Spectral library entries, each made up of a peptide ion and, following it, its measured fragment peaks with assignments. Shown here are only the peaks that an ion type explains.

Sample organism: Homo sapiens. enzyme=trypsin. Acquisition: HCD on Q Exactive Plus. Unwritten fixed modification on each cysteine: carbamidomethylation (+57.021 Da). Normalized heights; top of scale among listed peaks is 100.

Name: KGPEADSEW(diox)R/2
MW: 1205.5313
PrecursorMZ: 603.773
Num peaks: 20
101.108 15 a1
102.055 16 immonium E
112.087 17 immonium R-NH3
158.092 17 y1-NH3
175.119 100 y1
298.140 15 int PEA
375.178 20 y2-H2O
376.163 11 y2-NH3
393.189 20 y2
511.213 36 y8²⁺
594.774 10 prec-H2O²⁺
598.280 13 b6
609.262 42 y4
724.288 21 y5
795.326 46 y6
814.354 20 b8
924.367 23 y7
1021.418 26 y8
1060.427 10 y9-H2O
1078.441 90 y9
P(correct): 90%